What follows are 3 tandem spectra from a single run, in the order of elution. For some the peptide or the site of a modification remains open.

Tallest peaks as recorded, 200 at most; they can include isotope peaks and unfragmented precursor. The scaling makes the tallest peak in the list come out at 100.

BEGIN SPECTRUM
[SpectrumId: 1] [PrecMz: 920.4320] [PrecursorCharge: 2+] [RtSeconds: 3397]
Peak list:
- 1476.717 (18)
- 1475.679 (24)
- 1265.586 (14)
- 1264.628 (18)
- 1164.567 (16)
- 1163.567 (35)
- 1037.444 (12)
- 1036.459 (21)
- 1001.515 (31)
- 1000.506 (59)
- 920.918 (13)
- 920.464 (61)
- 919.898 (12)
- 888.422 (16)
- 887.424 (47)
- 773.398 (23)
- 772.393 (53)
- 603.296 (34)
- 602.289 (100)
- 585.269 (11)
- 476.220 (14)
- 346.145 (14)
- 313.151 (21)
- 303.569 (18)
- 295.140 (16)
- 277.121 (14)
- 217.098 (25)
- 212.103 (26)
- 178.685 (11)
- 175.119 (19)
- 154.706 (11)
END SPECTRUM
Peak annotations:
| m/z | ion |
|---|---|
| 175.119 | y1 +R |
| 602.289 | y5 |
| 772.393 | y7 +GL |
| 887.424 | y8 +D |
| 1000.506 | y9 +I |
| 1163.567 | y10 +Y |
| 1264.628 | y11 +T |
| 585.269 | y5-NH3 |
| 217.098 | b2-H2O |
| 212.103 | internal-PN |
| 295.140 | internal-PNT-H2O |
| 313.151 | internal-PNT |
| 603.296 | y5 13C |
| 773.398 | y7 13C |
| 888.422 | y8 13C |
| 1001.515 | y9 13C |
| 1164.567 | y10 13C |
Potential peptides: {"FSEPNTYIDGLPSQDR via the M+1 peak": 0.85}
Theoretical neutral mass: 1837.8483 Da
From protein: Actin filament-associated protein 1-like 2 (AFAP1L2, Q17R10)

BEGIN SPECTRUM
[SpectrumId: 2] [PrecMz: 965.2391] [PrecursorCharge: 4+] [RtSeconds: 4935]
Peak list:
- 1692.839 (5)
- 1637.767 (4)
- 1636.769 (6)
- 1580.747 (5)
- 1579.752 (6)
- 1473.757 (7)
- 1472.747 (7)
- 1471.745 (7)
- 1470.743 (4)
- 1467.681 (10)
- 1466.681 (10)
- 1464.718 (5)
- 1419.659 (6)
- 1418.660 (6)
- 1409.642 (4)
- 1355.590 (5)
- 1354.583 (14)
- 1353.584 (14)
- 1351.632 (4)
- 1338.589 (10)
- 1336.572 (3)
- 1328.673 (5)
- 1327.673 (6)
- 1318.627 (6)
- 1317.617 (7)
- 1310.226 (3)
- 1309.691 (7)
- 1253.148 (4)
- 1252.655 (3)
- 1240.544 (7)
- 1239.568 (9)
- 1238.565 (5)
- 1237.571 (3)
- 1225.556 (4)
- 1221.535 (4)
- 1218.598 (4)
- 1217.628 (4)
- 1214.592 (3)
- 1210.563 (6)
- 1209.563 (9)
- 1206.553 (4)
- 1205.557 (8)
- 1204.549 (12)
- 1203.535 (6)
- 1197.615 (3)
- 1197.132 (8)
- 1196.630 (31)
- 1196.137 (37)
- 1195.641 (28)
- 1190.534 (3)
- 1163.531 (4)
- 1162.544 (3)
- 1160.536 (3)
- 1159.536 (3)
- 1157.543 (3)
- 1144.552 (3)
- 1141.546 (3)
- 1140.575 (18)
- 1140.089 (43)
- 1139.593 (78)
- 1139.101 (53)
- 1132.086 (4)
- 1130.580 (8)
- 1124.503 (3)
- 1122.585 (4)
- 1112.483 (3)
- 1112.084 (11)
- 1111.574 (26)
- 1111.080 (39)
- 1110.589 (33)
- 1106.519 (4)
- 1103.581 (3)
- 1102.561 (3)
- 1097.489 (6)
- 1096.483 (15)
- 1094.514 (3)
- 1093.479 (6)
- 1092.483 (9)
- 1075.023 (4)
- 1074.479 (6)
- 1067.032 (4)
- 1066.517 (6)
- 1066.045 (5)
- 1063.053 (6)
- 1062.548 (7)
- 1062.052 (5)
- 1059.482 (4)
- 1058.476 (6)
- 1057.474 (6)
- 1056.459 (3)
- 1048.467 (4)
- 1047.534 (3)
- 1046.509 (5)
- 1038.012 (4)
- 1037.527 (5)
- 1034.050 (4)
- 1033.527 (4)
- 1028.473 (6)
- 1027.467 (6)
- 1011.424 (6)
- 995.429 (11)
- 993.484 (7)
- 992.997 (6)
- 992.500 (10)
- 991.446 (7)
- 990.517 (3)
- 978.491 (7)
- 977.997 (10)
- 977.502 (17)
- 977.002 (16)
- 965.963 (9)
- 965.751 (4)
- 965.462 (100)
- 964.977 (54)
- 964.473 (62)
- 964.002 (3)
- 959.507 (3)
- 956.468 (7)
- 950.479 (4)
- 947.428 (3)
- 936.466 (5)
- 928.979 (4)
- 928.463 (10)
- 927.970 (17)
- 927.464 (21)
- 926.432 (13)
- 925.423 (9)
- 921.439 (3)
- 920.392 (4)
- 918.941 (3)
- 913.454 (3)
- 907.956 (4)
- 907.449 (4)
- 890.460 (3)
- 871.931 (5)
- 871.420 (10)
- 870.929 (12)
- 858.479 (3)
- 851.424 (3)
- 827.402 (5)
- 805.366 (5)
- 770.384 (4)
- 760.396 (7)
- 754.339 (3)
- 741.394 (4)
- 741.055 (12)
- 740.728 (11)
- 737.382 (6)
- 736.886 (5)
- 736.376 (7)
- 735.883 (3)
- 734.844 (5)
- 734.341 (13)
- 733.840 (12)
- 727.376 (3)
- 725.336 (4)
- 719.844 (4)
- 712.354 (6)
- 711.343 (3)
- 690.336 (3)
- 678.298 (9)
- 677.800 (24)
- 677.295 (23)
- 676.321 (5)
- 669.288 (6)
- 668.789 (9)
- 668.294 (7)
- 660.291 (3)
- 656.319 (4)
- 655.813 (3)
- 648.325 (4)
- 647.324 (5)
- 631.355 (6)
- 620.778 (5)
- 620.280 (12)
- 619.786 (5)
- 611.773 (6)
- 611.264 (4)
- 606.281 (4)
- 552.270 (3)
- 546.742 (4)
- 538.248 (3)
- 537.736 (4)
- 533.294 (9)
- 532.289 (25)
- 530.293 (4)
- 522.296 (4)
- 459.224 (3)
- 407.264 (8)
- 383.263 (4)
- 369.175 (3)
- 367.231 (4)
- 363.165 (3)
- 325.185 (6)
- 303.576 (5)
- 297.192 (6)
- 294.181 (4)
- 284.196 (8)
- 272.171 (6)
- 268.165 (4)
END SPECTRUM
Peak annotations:
| m/z | ion |
|---|---|
| 294.181 | y2 +FK |
| 407.264 | y3 +L |
| 522.296 | y4 +D |
| 1327.673 | y10 |
| 770.384 | y12++ +PD |
| 827.402 | y13++ +N |
| 870.929 | y14++ +S |
| 927.464 | y15++ +L |
| 977.002 | y16++ +V |
| 1033.527 | y17++ +L |
| 1062.052 | y18++ +G |
| 1110.589 | y19++ +P |
| 740.728 | y19+++ |
| 1139.101 | y20++ +G |
| 1195.641 | y21++ +I |
| 805.366 | b7 |
| 920.392 | b8 +D |
| 991.446 | b9 +A |
| 1092.483 | b10 +T |
| 546.742 | b10++ |
| 1239.568 | b11 +F |
| 620.280 | b11++ |
| 1353.584 | b12 +N |
| 677.295 | b12++ |
| 1466.681 | b13 +I |
| 733.840 | b13++ |
| 1579.752 | b14 +I |
| 1636.769 | b15 +G |
| 1309.691 | y10-H2O |
| 918.941 | y15-NH3++ |
| 1130.580 | y20-NH3++ |
| 1074.479 | b10-H2O |
| 537.736 | b10-H2O++ |
| 1221.535 | b11-H2O |
| 611.264 | b11-H2O++ |
| 611.773 | b11-NH3++ |
| 1336.572 | b12-NH3 |
| 668.294 | b12-H2O++ |
| 668.789 | b12-NH3++ |
| 725.336 | b13-NH3++ |
| 993.484 | b19-NH3++ |
| 268.165 | internal-IGP |
| 284.196 | internal-IIG |
| 325.185 | internal-IGPG |
| 363.165 | internal-TFN |
| 367.231 | internal-PGLV |
| 383.263 | internal-GLVL |
| 690.336 | internal-PNPMHI |
| 620.778 | b11++ 13C |
| 669.288 | b12-NH3++ 13C |
| 677.800 | b12++ 13C |
| 678.298 | b12++ 13C2 |
| 734.341 | b13++ 13C |
| 734.844 | b13++ 13C2 |
| 927.970 | y15++ 13C |
| 928.463 | y15++ 13C2 |
| 977.502 | y16++ 13C |
| 977.997 | y16++ 13C2 |
| 978.491 | y16++ 13C3 |
| 1062.548 | y18++ 13C |
| 1063.053 | y18++ 13C2 |
| 1093.479 | b10 13C |
| 1139.593 | y20++ 13C |
| 1140.089 | y20++ 13C2 |
| 1196.137 | y21++ 13C |
| 1196.630 | y21++ 13C2 |
| 1197.132 | y21++ 13C3 |
| 1328.673 | y10 13C |
| 1354.583 | b12 13C |
| 1355.590 | b12 13C2 |
| 1467.681 | b13 13C |
| 1580.747 | b14 13C |
| 1637.767 | b15 13C |
Potential peptides: {"DPNPMHIDATFNIIGPGLVLSNPDRPC[Propionamide]HQIDLFK via the M+2 peak": 0.99}
Theoretical neutral mass: 3854.9236 Da

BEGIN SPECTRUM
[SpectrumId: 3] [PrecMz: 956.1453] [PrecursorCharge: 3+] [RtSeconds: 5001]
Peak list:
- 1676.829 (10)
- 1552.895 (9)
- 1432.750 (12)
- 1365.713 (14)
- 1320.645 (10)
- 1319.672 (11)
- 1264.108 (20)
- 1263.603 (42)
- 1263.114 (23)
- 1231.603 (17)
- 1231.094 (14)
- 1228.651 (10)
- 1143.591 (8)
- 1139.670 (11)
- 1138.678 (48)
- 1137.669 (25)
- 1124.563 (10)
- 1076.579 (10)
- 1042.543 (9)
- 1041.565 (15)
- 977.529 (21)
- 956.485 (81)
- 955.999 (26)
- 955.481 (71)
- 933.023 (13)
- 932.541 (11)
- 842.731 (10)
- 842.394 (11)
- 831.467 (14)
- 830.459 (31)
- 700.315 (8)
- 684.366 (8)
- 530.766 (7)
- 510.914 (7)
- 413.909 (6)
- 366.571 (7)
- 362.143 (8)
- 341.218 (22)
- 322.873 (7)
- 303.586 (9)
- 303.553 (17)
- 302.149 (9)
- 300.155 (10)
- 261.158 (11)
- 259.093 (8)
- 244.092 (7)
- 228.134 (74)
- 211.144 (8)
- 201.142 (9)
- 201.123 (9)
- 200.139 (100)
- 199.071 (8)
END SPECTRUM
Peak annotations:
| m/z | ion |
|---|---|
| 830.459 | y7 |
| 977.529 | y8 +F |
| 1076.579 | y9 +V |
| 1319.672 | y11 +NE |
| 1432.750 | y12 +L |
| 1676.829 | y14 +ED |
| 1263.114 | y21++ |
| 228.134 | b2 +NI |
| 341.218 | b3 +I |
| 200.139 | a2 |
| 211.144 | internal-IP |
| 244.092 | internal-DQ |
| 201.142 | a2 13C |
| 831.467 | y7 13C |
Potential peptides: {"NIIPFDQM[Oxidation]TIEDLNEVFPETKLDK via the M+1 peak": 0.80}

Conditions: The sample under study is from Bos taurus. The sample: strain: German Holstein; material: kidney cortex and medulla; medium: total mixed ration, 15% crude protein. Peptides were produced with trypsin as the protease. Spectrometer: Q Exactive HF.